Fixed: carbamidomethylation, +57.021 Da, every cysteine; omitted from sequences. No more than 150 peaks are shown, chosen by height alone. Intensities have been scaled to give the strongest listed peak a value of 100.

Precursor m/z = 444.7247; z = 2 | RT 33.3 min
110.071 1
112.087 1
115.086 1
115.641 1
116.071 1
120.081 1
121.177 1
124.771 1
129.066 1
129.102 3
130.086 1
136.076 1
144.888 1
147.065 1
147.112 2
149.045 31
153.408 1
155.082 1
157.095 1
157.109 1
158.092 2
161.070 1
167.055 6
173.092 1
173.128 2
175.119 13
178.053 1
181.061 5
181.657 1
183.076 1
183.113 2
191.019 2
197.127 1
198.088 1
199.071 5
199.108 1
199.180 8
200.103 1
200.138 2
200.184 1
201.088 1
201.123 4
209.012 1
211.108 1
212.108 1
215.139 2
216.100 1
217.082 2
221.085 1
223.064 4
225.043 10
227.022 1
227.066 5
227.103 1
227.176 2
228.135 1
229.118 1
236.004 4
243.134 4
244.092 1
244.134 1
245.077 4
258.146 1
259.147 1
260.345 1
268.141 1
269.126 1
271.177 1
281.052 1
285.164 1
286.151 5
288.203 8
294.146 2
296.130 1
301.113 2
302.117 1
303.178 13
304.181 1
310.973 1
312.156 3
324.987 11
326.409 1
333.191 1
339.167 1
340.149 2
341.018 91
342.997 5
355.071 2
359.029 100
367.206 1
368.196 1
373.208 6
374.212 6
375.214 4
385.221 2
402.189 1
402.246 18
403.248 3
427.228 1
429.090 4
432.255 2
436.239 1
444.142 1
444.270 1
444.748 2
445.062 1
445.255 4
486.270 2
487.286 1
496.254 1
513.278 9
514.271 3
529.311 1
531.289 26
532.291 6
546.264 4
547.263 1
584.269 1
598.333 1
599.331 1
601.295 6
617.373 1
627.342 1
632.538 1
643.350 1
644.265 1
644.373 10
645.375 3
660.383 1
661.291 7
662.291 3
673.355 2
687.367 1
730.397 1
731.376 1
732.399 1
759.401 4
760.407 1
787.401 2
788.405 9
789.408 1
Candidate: EDIEVQR, 99%
Modifications: none
Mass error: -0.0 ppm
Share of listed intensity explained: 22%
Cleavages seen: 6 of 6
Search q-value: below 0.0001
Species: Mycobacterium tuberculosis
Precursor neutral mass: 887.435 Da
Peaks accounted for: 175.119 y1, 303.178 y2, 402.246 y3, 531.289 y4, 644.373 y5, 759.401 y6, 245.077 b2, 157.109 y1-H2O, 158.092 y1-NH3, 286.151 y2-NH3, 385.221 y3-NH3, 513.278 y4-H2O, 627.342 y5-NH3, 227.066 b2-H2O, 340.149 b3-H2O, 217.082 a2, 112.087 Imm-R-NH3, 304.181 y2 isotope, 403.248 y3 isotope, 532.291 y4 isotope, 645.375 y5 isotope, 760.407 y6 isotope

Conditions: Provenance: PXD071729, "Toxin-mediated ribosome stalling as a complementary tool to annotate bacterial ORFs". In terms of species, the sample is from Mycobacterium tuberculosis H37Rv. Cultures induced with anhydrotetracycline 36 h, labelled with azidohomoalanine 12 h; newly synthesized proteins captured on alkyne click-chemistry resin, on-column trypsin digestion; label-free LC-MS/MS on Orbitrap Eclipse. The protease used was trypsin. MS/MS acquired on Orbitrap Eclipse.